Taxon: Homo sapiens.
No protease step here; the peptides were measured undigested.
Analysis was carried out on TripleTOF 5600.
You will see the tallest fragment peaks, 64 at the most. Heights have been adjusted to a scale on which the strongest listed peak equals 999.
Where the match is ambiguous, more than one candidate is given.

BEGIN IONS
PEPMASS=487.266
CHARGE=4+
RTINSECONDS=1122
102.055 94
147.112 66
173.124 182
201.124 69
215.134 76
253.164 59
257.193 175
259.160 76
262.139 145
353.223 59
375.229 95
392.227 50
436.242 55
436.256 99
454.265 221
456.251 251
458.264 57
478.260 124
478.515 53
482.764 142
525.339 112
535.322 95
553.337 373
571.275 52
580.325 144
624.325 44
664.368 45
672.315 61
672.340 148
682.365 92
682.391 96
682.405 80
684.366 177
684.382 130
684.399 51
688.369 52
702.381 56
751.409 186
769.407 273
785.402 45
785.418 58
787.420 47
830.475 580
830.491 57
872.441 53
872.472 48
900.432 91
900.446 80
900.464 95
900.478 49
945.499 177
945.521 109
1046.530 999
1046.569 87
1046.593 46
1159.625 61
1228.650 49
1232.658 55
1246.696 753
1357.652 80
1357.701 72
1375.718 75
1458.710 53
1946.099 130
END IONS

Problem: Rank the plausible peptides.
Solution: EIKTVESITDIRADIDK (confidence 99%)

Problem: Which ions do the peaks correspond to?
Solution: a1 at 102.055 | y1 at 147.112 | internal-TV at 201.124 | a2 at 215.134 | y2 at 262.139 | b3-H2O at 353.223 | y3 at 375.229 | b4-H2O at 454.265 | internal-DIRA at 456.251 | internal-KTVE at 458.264 | prec-H2O^4 at 482.764 | b5-H2O at 553.337 | y10^2 at 580.325 | b6-H2O at 682.365 | b12-H2O^2 at 684.382 | y12^2 at 688.369 | b7-H2O at 769.407 | b7 at 787.420 | y7 at 830.475 | b8 at 900.478 | y8 at 945.499 | y9 at 1046.530 | y10 at 1159.625 | y11-H2O at 1228.650 | y11 at 1246.696 | y12-H2O at 1357.701 | y12 at 1375.718

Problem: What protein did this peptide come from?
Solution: Lysosome-associated membrane glycoprotein 1 (LAMP1, P11279), residues 135 to 151.